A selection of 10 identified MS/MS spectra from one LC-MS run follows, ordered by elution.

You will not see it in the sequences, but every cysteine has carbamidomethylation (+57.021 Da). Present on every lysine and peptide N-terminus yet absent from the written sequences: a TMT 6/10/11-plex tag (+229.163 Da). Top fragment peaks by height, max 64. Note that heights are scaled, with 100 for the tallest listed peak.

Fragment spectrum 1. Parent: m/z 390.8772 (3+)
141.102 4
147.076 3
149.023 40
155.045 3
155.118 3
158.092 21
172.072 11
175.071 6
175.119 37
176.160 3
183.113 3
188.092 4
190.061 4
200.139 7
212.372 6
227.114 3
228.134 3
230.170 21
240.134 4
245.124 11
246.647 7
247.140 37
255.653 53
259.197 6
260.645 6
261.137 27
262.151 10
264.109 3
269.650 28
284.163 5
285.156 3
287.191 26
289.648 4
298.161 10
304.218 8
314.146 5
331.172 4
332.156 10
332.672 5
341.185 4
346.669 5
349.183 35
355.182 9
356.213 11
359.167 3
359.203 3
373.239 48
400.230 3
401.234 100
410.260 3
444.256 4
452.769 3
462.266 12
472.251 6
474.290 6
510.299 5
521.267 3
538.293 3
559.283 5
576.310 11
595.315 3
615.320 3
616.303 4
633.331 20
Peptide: GNHGNISSR, 0.99
Bond coverage: 8 of 8
Order not fixed by the main ion series: none
Fragment ions:
147.076 int(SS-28)
158.092 y1-17
172.072 int(GN)
175.071 int(SS)
175.119 y1
200.139 int(NI-28)
228.134 int(NI)
230.170 tag ion
245.124 y2-17
259.197 a1
260.645 b3-18^2
261.137 b3-17^2
262.151 y2
269.650 b3^2
285.156 int(GNI)
287.191 b1
289.648 b4-17^2
298.161 b4^2
331.172 y3-18
332.156 y3-17
346.669 b5-17^2
349.183 y3
355.182 b5^2
373.239 a2
401.234 b2
444.256 y4-18
462.266 y4
510.299 a3
521.267 b3-17
538.293 b3
559.283 y5-17
576.310 y5
595.315 b4
615.320 y6-18
616.303 y6-17
633.331 y6

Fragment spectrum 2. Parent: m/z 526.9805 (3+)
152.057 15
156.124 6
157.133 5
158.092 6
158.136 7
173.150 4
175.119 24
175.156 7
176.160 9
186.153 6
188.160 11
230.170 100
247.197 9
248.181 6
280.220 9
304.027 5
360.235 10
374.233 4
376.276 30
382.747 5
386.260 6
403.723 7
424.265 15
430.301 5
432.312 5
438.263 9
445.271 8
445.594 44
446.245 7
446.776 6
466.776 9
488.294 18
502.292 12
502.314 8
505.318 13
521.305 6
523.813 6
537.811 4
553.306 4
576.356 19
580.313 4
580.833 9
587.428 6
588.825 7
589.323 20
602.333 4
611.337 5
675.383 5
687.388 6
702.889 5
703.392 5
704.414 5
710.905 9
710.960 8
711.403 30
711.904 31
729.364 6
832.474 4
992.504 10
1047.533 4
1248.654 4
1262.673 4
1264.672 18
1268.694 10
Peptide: KCQQAEK, 0.99
Bond coverage: 6 of 6
Order not fixed by the main ion series: none
Fragment ions:
230.170 tag ion
374.233 b2^2
376.276 y1
438.263 b3^2
488.294 y2-17
502.292 b4^2
505.318 y2
521.305 p-17^3
537.811 b5^2
576.356 y3
587.428 b1
602.333 b6^2
687.388 y4-17
704.414 y4
832.474 y5
992.504 y6

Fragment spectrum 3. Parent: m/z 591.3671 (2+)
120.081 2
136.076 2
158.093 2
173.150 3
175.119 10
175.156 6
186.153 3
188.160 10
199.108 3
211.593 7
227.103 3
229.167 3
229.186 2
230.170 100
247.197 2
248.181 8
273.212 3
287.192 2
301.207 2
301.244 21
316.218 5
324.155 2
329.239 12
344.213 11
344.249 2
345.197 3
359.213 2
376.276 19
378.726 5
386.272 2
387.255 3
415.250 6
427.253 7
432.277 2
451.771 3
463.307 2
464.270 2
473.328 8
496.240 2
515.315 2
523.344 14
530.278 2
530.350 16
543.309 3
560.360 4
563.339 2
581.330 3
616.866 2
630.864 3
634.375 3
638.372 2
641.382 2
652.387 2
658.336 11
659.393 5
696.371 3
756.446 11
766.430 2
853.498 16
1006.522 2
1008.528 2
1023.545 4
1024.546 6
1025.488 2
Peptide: VPPEGPK, 0.99
Bond coverage: 6 of 6
Order not fixed by the main ion series: none
Fragment ions:
230.170 tag ion
301.244 a1
324.155 int(PPE)
329.239 b1
376.276 y1
378.726 y5^2
427.253 y6^2
473.328 y2
523.344 b3
530.350 y3
634.375 b4-18
641.382 y4-18
652.387 b4
659.393 y4
756.446 y5
853.498 y6

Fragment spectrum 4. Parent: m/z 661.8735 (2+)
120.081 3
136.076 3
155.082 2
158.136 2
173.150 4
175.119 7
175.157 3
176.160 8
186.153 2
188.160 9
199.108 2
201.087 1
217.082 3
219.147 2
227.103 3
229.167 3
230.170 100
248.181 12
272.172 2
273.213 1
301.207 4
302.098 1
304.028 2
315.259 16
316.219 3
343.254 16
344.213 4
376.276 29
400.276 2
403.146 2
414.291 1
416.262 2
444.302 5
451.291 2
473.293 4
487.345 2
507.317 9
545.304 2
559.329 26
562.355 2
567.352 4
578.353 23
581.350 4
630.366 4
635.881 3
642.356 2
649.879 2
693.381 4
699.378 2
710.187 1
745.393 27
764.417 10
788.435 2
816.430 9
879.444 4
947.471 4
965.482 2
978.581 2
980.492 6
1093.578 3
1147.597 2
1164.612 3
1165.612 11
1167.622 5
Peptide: LTDADAMK, 0.99
Bond coverage: 7 of 7
Order not fixed by the main ion series: none
Fragment ions:
217.082 int(TD)
230.170 tag ion
302.098 int(DAD)
315.259 a1
343.254 b1
376.276 y1
403.146 int(TDAD)
444.302 b2
507.317 y2
559.329 b3
578.353 y3
630.366 b4
693.381 y4
745.393 b5
764.417 y5
788.435 a6
816.430 b6
879.444 y6
947.471 b7
980.492 y7

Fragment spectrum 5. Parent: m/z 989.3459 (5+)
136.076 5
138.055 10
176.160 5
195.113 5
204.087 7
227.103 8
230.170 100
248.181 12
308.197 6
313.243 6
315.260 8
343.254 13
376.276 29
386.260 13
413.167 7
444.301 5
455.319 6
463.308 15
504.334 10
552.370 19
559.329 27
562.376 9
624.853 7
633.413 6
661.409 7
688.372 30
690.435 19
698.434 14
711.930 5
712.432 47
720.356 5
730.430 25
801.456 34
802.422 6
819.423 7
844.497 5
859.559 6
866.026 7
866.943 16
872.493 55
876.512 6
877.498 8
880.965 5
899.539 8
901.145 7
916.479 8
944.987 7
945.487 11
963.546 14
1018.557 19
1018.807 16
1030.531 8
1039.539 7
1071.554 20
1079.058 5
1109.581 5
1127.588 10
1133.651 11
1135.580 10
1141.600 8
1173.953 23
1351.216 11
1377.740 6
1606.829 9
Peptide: LTDELAPPKPPLPEGEVPPPRPPPPEEKDEEFPEQK, 0.99
Bond coverage: 18 of 35
Order not fixed by the main ion series: P7-K9, P11-L12, P13-V17, P18-R21, P24-D29, P33-E34
Fragment ions:
195.113 int(PP)
227.103 int(PE)
230.170 tag ion
308.197 int(PPL)
315.260 a1
343.254 b1
376.276 y1
413.167 int(PEGE)
444.301 b2
455.319 int(PK)
504.334 y2
552.370 int(PPK)
559.329 b3
688.372 b4
712.432 b9^2
730.430 y4
801.456 b5
844.497 a6
859.559 int(PPKPPL)
866.026 b12^2
872.493 b6
877.498 y5
901.145 y19^3
1030.531 y13^2
1071.554 y24^3
1079.058 y14^2
1127.588 y15^2
1135.580 y7
1141.600 y26^3
1173.953 y27^3
1351.216 y19^2
1606.829 y24^2

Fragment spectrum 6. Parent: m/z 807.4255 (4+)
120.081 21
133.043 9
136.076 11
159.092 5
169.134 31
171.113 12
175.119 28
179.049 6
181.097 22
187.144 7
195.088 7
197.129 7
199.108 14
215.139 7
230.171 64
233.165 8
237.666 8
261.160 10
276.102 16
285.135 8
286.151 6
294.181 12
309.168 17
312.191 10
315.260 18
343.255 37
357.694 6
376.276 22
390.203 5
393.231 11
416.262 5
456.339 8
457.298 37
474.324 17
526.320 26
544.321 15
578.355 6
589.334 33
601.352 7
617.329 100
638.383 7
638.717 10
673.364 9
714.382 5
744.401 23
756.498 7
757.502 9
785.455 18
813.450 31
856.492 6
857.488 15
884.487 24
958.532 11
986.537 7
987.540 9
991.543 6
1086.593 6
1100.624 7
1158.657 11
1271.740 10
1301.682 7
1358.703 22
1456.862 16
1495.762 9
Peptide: LNCPVAPTLFLEFHGSQQTLAEQLQR, 0.99
Bond coverage: 17 of 25
Order not fixed by the main ion series: P7-F13, S16-Q17, L24-Q25
Fragment ions:
120.081 F immonium
133.043 C(cam) immonium
169.134 int(PV-28)
171.113 int(VA)
175.119 y1
181.097 int(PT-18)
187.144 int(TL-28)
195.088 int(HG)
197.129 int(PV)
199.108 int(PT)
215.139 int(TL)
230.171 tag ion
233.165 int(LF-28)
261.160 int(LF)
285.135 int(FH)
286.151 y2-17
294.181 int(PTL-18)
312.191 int(PTL)
315.260 a1
343.255 b1
390.203 int(FLE)
416.262 y3
457.298 b2
544.321 y4
589.334 a3
617.329 b3
673.364 y5
714.382 b4
744.401 y6
785.455 a5
813.450 b5
856.492 a6
857.488 y7
884.487 b6
958.532 y8
1086.593 y9
1301.682 y11
1358.703 y12
1495.762 y13

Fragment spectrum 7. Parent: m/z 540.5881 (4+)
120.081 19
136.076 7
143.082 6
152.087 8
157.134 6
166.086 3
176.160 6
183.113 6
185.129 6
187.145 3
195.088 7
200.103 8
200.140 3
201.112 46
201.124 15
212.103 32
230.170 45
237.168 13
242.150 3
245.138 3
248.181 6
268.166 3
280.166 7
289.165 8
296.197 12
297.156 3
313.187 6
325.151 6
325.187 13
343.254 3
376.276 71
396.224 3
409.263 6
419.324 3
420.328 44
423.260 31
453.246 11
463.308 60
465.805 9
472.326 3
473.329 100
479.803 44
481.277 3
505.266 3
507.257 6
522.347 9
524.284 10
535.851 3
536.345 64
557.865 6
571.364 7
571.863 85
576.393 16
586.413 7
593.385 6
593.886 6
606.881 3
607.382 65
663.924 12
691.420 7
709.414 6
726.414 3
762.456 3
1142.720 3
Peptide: EKEILAAIAADLSK, 0.99
Bond coverage: 11 of 13
Order not fixed by the main ion series: E1-E3
Fragment ions:
143.082 int(AA)
157.134 int(LA-28)
183.113 int(LS-18)
185.129 int(LA)
201.124 int(LS)
230.170 tag ion
376.276 y1
423.260 b3^2
463.308 y2
479.803 b4^2
536.345 b5^2
571.863 b6^2
576.393 y3
607.382 b7^2
663.924 b8^2
691.420 y4
762.456 y5
1142.720 b6

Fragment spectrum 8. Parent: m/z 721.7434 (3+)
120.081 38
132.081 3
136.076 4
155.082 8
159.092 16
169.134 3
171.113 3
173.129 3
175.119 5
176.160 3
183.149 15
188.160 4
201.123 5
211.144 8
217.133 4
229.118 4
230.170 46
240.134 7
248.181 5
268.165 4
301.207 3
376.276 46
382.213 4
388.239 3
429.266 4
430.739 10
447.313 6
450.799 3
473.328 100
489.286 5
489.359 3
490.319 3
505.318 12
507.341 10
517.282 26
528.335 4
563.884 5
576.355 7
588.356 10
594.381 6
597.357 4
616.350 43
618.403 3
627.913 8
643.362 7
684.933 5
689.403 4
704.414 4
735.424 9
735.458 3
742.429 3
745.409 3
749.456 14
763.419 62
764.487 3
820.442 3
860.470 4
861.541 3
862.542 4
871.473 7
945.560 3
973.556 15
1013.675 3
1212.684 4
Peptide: GTEVFPILGSLMTDPK, 0.99
Bond coverage: 11 of 15
Order not fixed by the main ion series: G1-T2, L8-L11
Fragment ions:
120.081 F immonium
171.113 int(LG)
173.129 int(SL-28)
183.149 int(PI-28)
201.123 int(SL)
211.144 int(PI)
229.118 int(EV)
230.170 tag ion
376.276 y1
388.239 b2
473.328 y2
489.286 a3
517.282 b3
588.356 y3
616.350 b4
689.403 y4
735.424 a5
745.409 b5-18
763.419 b5
820.442 y5
860.470 b6
945.560 a7
973.556 b7
1212.684 b10-18

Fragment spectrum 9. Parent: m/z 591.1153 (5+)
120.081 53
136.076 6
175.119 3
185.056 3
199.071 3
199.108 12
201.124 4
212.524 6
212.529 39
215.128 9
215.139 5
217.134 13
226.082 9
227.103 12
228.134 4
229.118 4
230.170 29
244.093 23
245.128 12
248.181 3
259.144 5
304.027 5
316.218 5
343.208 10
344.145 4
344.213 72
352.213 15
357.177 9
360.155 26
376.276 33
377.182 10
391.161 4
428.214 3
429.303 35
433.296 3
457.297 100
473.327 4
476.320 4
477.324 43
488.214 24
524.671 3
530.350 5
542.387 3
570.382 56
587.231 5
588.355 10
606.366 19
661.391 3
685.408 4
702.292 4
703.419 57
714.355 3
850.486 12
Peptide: NIIPFDQMTIDDLNEIFPETK, 0.90
Bond coverage: 8 of 20
Order not fixed by the main ion series: P4-I16
Fragment ions:
120.081 F immonium
199.108 int(PE-28)
201.124 int(ID-28)
215.139 int(TI)
217.134 int(PF-28)
227.103 int(PE)
228.134 int(LN)
229.118 int(ID)
230.170 tag ion
244.093 int(DQ)
245.128 int(PF)
316.218 a1
343.208 y4-18^2
344.145 int(IDD)
344.213 b1
352.213 y4^2
357.177 int(LNE)
360.155 int(PFD)
376.276 y1
391.161 int(FDQ)
429.303 a2
457.297 b2
477.324 y2
488.214 int(PFDQ)
542.387 a3
570.382 b3
588.355 y3-18
606.366 y3
685.408 y4-18
703.419 y4
850.486 y5

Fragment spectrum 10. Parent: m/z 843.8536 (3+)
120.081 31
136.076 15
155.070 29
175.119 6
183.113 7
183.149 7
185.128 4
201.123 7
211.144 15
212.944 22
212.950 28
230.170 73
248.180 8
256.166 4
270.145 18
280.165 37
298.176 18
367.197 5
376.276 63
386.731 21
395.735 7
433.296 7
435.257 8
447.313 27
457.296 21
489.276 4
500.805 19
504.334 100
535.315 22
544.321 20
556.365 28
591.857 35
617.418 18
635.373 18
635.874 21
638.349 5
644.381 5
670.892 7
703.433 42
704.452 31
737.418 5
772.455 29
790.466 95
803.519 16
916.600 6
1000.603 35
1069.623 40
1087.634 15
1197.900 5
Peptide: NIVFSPLSISAALALVSLGAK, 0.95
Bond coverage: 13 of 20
Order not fixed by the main ion series: N1-I2, P6-L7, I9-A14
Fragment ions:
120.081 F immonium
183.113 int(LS-18)
183.149 int(PL-28)
185.128 int(AL)
201.123 int(LS)
211.144 int(PL)
230.170 tag ion
256.166 int(AAL)
280.165 int(SPL-18)
298.176 int(SPL)
376.276 y1
447.313 y2
457.296 b2
504.334 y3
556.365 b3
617.418 y4
703.433 b4
704.452 y5
772.455 b5-18
790.466 b5
803.519 y6
916.600 y7
1000.603 b7
1069.623 b8-18
1087.634 b8

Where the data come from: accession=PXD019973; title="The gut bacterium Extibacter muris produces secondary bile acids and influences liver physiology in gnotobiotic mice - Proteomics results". The sample was taken from Mus musculus. Mice were colonized from birth with the minimal microbiota Oligo-MM with or without Extibacter muris and fed a low-fat or high-fat diet for eight weeks. Liver proteomes were measured by TMT-labelled untargeted proteomics to assess the effect of E. muris colonization. The sample: material: liver. The peptides come from proteins digested with trypsin. Note that the instrument was Q Exactive HF.